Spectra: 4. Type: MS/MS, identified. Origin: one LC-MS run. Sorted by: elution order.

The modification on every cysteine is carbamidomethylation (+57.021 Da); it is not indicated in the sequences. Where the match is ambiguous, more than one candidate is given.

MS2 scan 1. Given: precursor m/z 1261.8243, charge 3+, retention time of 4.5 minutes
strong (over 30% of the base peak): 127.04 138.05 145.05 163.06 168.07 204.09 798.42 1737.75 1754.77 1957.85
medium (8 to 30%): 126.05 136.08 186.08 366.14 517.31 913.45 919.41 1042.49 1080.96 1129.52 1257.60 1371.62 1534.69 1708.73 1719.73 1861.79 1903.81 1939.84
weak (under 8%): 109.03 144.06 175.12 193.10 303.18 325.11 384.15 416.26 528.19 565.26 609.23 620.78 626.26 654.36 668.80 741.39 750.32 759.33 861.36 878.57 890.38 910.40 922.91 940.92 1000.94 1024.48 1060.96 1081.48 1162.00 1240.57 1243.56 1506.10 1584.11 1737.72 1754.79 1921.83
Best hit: GYYN[Glycan:HexNAc2Hex10]QSEDGSHTLQR via the M+2 peak
Probability correct: 90%
Competing matches: n/a
Share of listed intensity explained: 62%
Backbone bonds with an ion: 13 of 14
Observed mass: 3782.451 Da (M+2 peak)
Fragment annotation:
  1957.85 Y1+
  204.09 ox HexNAc
  1754.77 Y0+
  138.05 ox HexNAc fragment
  168.07 ox HexNAc-2H2O
  798.42 y7+
  1129.52 y10+
  186.08 ox HexNAc-H2O
  366.14 ox HexHexNAc
  913.45 y8+
  1042.49 y9+
  517.31 y4+
  136.08 imm Y
  1257.60 y11+
  1371.62 y12+
  1534.69 y13+
  1080.96 Y2++
  416.26 y3+
  175.12 y1+
  303.18 y2+
  654.36 y5+
  1162.00 Y3++
  144.06 ox HexNAc fragment
  626.26 b5+
  528.19 ox Hex2HexNAc
  193.10 a2+
  759.33 y13-NH3++
  1240.57 y11-NH3+
  384.15 b3+
  741.39 y6+
  609.23 b5-NH3+
  1024.48 y9-H2O+
  620.78 y11-NH3++
  565.26 y10++

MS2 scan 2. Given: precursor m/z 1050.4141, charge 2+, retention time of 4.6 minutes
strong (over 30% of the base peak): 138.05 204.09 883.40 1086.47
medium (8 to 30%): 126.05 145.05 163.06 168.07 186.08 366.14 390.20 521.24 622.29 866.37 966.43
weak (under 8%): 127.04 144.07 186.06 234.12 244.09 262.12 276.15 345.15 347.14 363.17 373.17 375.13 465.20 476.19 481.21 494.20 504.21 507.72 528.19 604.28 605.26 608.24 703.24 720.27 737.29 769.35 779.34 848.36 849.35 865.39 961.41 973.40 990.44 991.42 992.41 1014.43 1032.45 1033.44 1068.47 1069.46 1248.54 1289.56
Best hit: N[Glycan:HexNAc2Hex5]FTMNEK
Probability correct: 90%
Competing matches: n/a
Share of listed intensity explained: 78%
Backbone bonds with an ion: 6 of 6
Observed mass: 2098.814 Da
Fragment annotation:
  883.40 Y0+
  204.09 ox HexNAc
  1086.47 Y1+
  138.05 ox HexNAc fragment
  168.07 ox HexNAc-2H2O
  186.08 ox HexNAc-H2O
  622.29 y5+
  390.20 y3+
  366.14 ox HexHexNAc
  521.24 y4+
  737.29 b6+
  144.07 ox HexNAc fragment
  262.12 b2+
  1289.56 Y2+
  373.17 y3-NH3+
  769.35 y6+
  345.15 b3-H2O+
  363.17 b3+
  720.27 b6-NH3+
  608.24 b5+
  605.26 y5-NH3+
  528.19 ox Hex2HexNAc
  504.21 y4-NH3+
  276.15 y2+
  244.09 NE internal
  375.13 MNE internal
  347.14 TMN internal
  234.12 a2+
  494.20 b4+
  604.28 y5-H2O+

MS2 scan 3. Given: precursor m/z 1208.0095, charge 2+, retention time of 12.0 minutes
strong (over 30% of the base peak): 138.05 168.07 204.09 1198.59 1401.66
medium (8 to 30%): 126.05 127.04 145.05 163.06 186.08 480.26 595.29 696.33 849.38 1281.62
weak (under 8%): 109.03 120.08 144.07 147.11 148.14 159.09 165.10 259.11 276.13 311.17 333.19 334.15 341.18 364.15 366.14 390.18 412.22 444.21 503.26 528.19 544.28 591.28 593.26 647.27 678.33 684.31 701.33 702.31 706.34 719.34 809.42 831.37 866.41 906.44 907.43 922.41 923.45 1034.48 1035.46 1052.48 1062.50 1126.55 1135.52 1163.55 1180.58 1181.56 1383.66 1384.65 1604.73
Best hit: FQN[Glycan:HexNAc2Hex5]ITDFWK
Probability correct: 90%
Competing matches: n/a
Share of listed intensity explained: 81%
Backbone bonds with an ion: 7 of 8
Observed mass: 2414.004 Da
Fragment annotation:
  1401.66 Y1+
  204.09 ox HexNAc
  138.05 ox HexNAc fragment
  1198.59 Y0+
  168.07 ox HexNAc-2H2O
  186.08 ox HexNAc-H2O
  696.33 y5+
  480.26 y3+
  595.29 y4+
  849.38 b7-NH3+
  276.13 b2+
  366.14 ox HexHexNAc
  866.41 b7+
  1052.48 b8+
  923.45 y7+
  809.42 y6+
  503.26 b4+
  1035.46 b8-NH3+
  144.07 ox HexNAc fragment
  120.08 imm F
  333.19 y2+
  1604.73 Y2+
  719.34 b6+
  390.18 b3+
  702.31 b6-NH3+
  364.15 TDF internal
  444.21 NITD internal
  701.33 b6-H2O+
  147.11 y1+
  159.09 imm W
  1034.48 b8-H2O+
  678.33 y5-H2O+
  906.44 y7-NH3+
  259.11 b2-NH3+
  528.19 ox Hex2HexNAc
  334.15 FW internal

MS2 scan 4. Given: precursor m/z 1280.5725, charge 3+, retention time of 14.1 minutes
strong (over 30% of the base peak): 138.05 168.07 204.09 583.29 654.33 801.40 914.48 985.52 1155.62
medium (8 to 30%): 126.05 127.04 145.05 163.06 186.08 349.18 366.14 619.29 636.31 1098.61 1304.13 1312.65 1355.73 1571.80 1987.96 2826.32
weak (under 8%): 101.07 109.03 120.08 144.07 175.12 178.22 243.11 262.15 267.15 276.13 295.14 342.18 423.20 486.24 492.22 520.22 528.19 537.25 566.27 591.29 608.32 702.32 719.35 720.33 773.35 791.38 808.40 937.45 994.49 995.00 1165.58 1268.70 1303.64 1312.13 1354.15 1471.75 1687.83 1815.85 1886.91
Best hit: FFQN[Glycan:HexNAc2Hex5]VTAEDTDSIGLALFAPHSSR
Probability correct: 90%
Competing matches: n/a
Share of listed intensity explained: 84%
Backbone bonds with an ion: 21 of 23
Observed mass: 3838.696 Da
Fragment annotation:
  204.09 ox HexNAc
  138.05 ox HexNAc fragment
  583.29 y5+
  1155.62 y11+
  654.33 y6+
  168.07 ox HexNAc-2H2O
  985.52 y9+
  801.40 y7+
  914.48 y8+
  186.08 ox HexNAc-H2O
  1355.73 y13+
  636.31 b5+
  1571.80 y15+
  2826.32 Y1+
  349.18 y3+
  619.29 b5-NH3+
  1098.61 y10+
  1987.96 y19+
  366.14 ox HexHexNAc
  1312.13 Y0++
  120.08 imm F
  1268.70 y12+
  267.15 a2+
  720.33 b6-NH3+
  144.07 ox HexNAc fragment
  423.20 b3+
  537.25 b4+
  262.15 y2+
  175.12 y1+
  520.22 b4-NH3+
  608.32 a5+
  243.11 QN internal
  486.24 y4+
  791.38 b7-NH3+
  276.13 FQ internal
  295.14 b2+
  808.40 b7+
  101.07 imm Q
  1886.91 y18+
  994.49 y19++
  719.35 b6-H2O+
  342.18 QNV internal
  566.27 y5-NH3+
  937.45 b8+
  528.19 ox Hex2HexNAc

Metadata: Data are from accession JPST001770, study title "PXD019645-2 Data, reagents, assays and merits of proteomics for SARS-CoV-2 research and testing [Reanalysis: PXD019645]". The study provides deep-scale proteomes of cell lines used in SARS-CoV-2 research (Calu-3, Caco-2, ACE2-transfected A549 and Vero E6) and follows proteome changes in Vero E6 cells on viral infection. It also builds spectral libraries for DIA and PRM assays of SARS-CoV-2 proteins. Digested with trypsin. MS used: Orbitrap Fusion Lumos.